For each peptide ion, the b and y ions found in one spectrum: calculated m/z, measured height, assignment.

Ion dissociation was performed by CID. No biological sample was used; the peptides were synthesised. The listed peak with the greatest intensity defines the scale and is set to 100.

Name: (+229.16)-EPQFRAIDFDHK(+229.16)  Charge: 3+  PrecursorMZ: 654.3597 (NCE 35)
1448.737 = 2 (b10+); 1186.642 = 3 (b8+); 1074.578 = 2 (y7+); 890.457 = 2 (y5+); 887.494 = 1 (b5+); 801.933 = 30 (y11++); 793.402 = 11 (b11++); 775.430 = 24 (y4+)
731.393 = 3 (b4+); 724.872 = 100 (b10++); 689.377 = 2 (y9++); 667.359 = 2 (b9++); 628.362 = 6 (y3+); 615.843 = 3 (y8++); 593.825 = 60 (b8++); 584.324 = 6 (b3+)
537.793 = 2 (y7++); 536.311 = 5 (b7++); 513.335 = 51 (y2+); 502.274 = 2 (y6++); 479.769 = 2 (b6++); 456.266 = 1 (b2+); 444.250 = 5 (b5++); 388.219 = 1 (y4++)
376.276 = 14 (y1+); 359.213 = 13 (b1+); 314.684 = 1 (y3++); 257.171 = 1 (y2++)

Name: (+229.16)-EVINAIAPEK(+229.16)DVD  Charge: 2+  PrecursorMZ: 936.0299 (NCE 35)
1512.847 = 8 (y12+); 1413.779 = 17 (y11+); 1300.695 = 21 (y10+); 1186.652 = 12 (y9+); 1166.662 = 4 (b9+); 1115.615 = 25 (y8+); 1002.531 = 67 (y7+); 940.567 = 17 (b7+)
869.529 = 100 (b6+); 834.441 = 29 (y5+); 819.977 = 67 (b11++); 762.464 = 21 (b10++); 756.927 = 21 (y12++); 756.445 = 67 (b5+); 707.393 = 12 (y11++); 705.398 = 25 (y4+)
685.408 = 33 (b4+); 650.851 = 4 (y10++); 571.365 = 21 (b3+); 458.281 = 25 (b2+); 359.213 = 17 (b1+)

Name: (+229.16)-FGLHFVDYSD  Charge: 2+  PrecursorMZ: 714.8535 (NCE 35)
1045.567 = 7 (b7+); 930.540 = 15 (b6+); 882.363 = 3 (y7+); 831.471 = 13 (b5+); 745.304 = 2 (y6+); 684.403 = 20 (b4+); 648.335 = 16 (b9++); 604.819 = 28 (b8++)
598.235 = 3 (y5+); 547.344 = 13 (b3+); 523.287 = 100 (b7++); 499.167 = 3 (y4+); 465.774 = 17 (b6++); 434.260 = 2 (b2+); 416.239 = 23 (b5++); 384.140 = 3 (y3+)
221.077 = 1 (y2+)

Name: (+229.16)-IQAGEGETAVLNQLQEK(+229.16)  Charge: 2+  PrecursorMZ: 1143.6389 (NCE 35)
1944.024 = 17 (y16+); 1911.002 = 18 (b16+); 1815.965 = 25 (y15+); 1781.959 = 20 (b15+); 1744.928 = 22 (y14+); 1687.906 = 5 (y13+); 1653.901 = 30 (b14+); 1558.864 = 55 (y12+)
1540.817 = 31 (b13+); 1501.842 = 7 (y11+); 1412.758 = 16 (b12+); 1372.800 = 52 (y10+); 1298.715 = 59 (b11+); 1271.752 = 34 (y9+); 1200.715 = 50 (y8+); 1185.631 = 81 (b10+)
1101.646 = 100 (y7+); 1086.563 = 63 (b9+); 1015.526 = 43 (b8+); 988.562 = 86 (y6+); 972.515 = 10 (y16++); 914.478 = 58 (b7+); 908.486 = 3 (y15++); 874.520 = 27 (y5+)
785.435 = 12 (b6+); 746.461 = 31 (y4+); 728.414 = 64 (b5+); 633.377 = 28 (y3+); 600.861 = 2 (y8++); 599.371 = 22 (b4+); 542.350 = 20 (b3+); 505.318 = 27 (y2+)
471.313 = 31 (b2+); 376.276 = 31 (y1+); 343.254 = 14 (b1+)

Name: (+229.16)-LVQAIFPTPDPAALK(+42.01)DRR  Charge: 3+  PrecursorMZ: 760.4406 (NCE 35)
1311.751 = 27 (b10+); 1099.671 = 4 (b8+); 1053.101 = 2 (b17++); 968.564 = 8 (y8+); 919.500 = 3 (y16++); 901.571 = 20 (b6+); 855.470 = 3 (y15++); 819.952 = 3 (y14++)
754.502 = 2 (b5+); 689.875 = 3 (y12++); 641.418 = 15 (b4+); 590.825 = 2 (y10++); 570.381 = 4 (b3+); 484.785 = 100 (y8++); 442.323 = 4 (b2+); 436.259 = 1 (y7++)
343.254 = 2 (b1+); 331.220 = 13 (y2+)

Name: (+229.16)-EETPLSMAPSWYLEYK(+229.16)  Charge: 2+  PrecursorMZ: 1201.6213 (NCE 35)
1914.987 = 7 (y14+); 1863.904 = 7 (b14+); 1813.940 = 34 (y13+); 1734.861 = 5 (b13+); 1716.887 = 3 (y12+); 1621.777 = 7 (b12+); 1603.803 = 20 (y11+); 1516.771 = 16 (y10+)
1458.714 = 5 (b11+); 1385.730 = 39 (y9+); 1314.693 = 100 (y8+); 1272.634 = 5 (b10+); 1217.640 = 5 (y7+); 1185.602 = 1 (b9+); 1130.608 = 10 (y6+); 1088.550 = 69 (b8+)
1017.512 = 34 (b7+); 957.997 = 1 (y14++); 944.529 = 19 (y5+); 907.473 = 1 (y13++); 886.472 = 24 (b6+); 858.947 = 4 (y12++); 799.440 = 18 (b5+); 781.466 = 14 (y4+)
686.356 = 2 (b4+); 668.382 = 15 (y3+); 657.850 = 1 (y8++); 589.303 = 31 (b3+); 539.339 = 21 (y2+); 488.255 = 24 (b2+); 376.276 = 7 (y1+); 359.213 = 5 (b1+)

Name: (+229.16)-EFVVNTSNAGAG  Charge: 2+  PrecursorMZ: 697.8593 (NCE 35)
1191.621 = 27 (b9+); 1120.584 = 27 (b8+); 1006.541 = 27 (b7+); 919.509 = 55 (b6+); 818.461 = 55 (b5+); 790.369 = 27 (y9+); 704.418 = 100 (b4+); 605.350 = 82 (b3+)
577.258 = 27 (y7+); 506.281 = 18 (b2+); 476.210 = 18 (y6+); 389.178 = 9 (y5+); 275.135 = 9 (y4+)

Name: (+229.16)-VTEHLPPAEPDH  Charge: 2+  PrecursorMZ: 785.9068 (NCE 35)
1415.737 = 7 (b11+); 1242.575 = 3 (y11+); 1203.657 = 37 (b9+); 1074.615 = 7 (b8+); 1012.485 = 4 (y9+); 1003.577 = 1 (b7+); 906.525 = 6 (b6+); 875.426 = 7 (y8+)
809.472 = 100 (b5+); 762.342 = 85 (y7+); 708.372 = 49 (b11++); 696.388 = 50 (b4+); 665.289 = 7 (y6+); 650.859 = 2 (b10++); 602.332 = 15 (b9++); 571.267 = 1 (y10++)
568.236 = 2 (y5+); 559.329 = 10 (b3+); 537.811 = 2 (b8++); 497.199 = 2 (y4+); 453.766 = 2 (b6++); 430.286 = 2 (b2+); 368.156 = 19 (y3+); 329.239 = 3 (b1+)
271.104 = 2 (y2+)

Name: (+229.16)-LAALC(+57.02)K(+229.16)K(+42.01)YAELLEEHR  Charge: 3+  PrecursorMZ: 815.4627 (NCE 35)
1648.950 = 1 (b10+); 1519.907 = 2 (b9+); 1329.680 = 8 (y10+); 1285.807 = 2 (b7+); 1159.574 = 10 (y9+); 1135.635 = 28 (b15++); 1115.701 = 2 (b6+); 1067.105 = 100 (b14++)
1051.567 = 36 (y15++); 1016.048 = 27 (y14++); 1002.584 = 56 (b13++); 996.511 = 29 (y8+); 980.530 = 14 (y13++); 938.063 = 45 (b12++); 925.474 = 17 (y7+); 923.988 = 15 (y12++)
881.521 = 48 (b11++); 843.972 = 8 (y11++); 824.978 = 50 (b10++); 796.431 = 39 (y6+); 760.457 = 32 (b9++); 758.443 = 32 (b5+); 724.939 = 42 (b8++); 683.347 = 33 (y5+)
665.344 = 11 (y10++); 643.407 = 46 (b7++); 598.413 = 30 (b4+); 570.263 = 17 (y4+); 558.354 = 15 (b6++); 498.759 = 2 (y8++); 485.328 = 32 (b3+); 463.241 = 3 (y7++)
441.220 = 28 (y3+); 414.291 = 35 (b2+); 343.254 = 23 (b1+); 342.177 = 3 (y5++); 312.178 = 60 (y2+); 285.635 = 6 (y4++)

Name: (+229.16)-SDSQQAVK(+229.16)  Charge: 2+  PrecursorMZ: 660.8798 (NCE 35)
1004.557 = 19 (y7+); 945.484 = 59 (b7+); 889.530 = 100 (y6+); 846.415 = 48 (b6+); 802.498 = 12 (y5+); 775.378 = 28 (b5+); 674.440 = 17 (y4+); 647.320 = 22 (b4+)
546.381 = 43 (y3+); 519.261 = 25 (b3+); 475.344 = 42 (y2+); 432.229 = 100 (b2+); 401.753 = 2 (y5++); 376.276 = 83 (y1+); 337.724 = 3 (y4++); 317.202 = 13 (b1+)